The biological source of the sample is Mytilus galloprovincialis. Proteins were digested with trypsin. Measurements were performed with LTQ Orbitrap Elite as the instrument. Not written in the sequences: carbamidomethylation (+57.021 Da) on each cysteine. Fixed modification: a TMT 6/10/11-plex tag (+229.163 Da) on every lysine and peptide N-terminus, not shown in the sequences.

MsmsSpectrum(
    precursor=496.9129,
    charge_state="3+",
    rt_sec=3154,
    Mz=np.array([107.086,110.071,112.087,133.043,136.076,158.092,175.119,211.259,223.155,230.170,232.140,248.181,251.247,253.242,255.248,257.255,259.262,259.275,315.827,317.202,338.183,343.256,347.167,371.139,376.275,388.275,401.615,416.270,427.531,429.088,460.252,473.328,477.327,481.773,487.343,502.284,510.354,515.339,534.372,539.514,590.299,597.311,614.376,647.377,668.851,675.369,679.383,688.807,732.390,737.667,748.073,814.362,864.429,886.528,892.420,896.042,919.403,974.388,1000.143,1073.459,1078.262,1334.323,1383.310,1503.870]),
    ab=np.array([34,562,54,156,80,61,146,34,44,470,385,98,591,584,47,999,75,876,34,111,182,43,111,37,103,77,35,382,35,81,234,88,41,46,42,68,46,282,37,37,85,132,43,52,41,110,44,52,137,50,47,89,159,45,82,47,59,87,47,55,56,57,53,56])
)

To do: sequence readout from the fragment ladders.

The uncharged mass of the precursor at m/z 496.9129 (3+) is 1487.717 Da.

y series, C-terminal end first, starting from the mass of water plus a proton (19.018):
y1 175.119: +156.101 = R
y2 232.140: +57.021 = G
y3 347.167: +115.027 = D
y4 460.252: +113.085 = L/I
y5 597.311: +137.059 = H
y7 814.362: +217.051 = a gap (could be C(+57.02) + G, in either order)
y8 974.388: +160.026 = C(+57.02)
y9 1073.459: +99.071 = V
Last y ion to whole peptide (MH+): 415.27 = a gap (could be S + V, after taking off the terminal +229.16, in either order)

Reading the b ions from the N-terminus, with a proton (1.007) as the start:
b1 317.202: +316.195 = S with the terminal +229.16
b2 416.270: +99.068 = V
b3 515.339: +99.069 = V
b4 675.369: +160.030 = C(+57.02)
b5 732.390: +57.021 = G
b6 892.420: +160.030 = C(+57.02)

The peptide SVVCGCHIDGR is the match, with a theoretical mass of 1487.718 Da. The mass differences alone cannot distinguish L from I.

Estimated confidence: 99%
Ion assignments:
110.071 imm. H
112.087 imm. R-17
133.043 imm. C(cam)
158.092 y1-17
175.119 y1
230.170 whole tag
232.140 y2
317.202 b1
347.167 y3
388.275 a2
416.270 b2
460.252 y4
487.343 a3
515.339 b3
597.311 y5
647.377 a4
675.369 b4
732.390 b5
814.362 y7
864.429 a6
892.420 b6
974.388 y8
1073.459 y9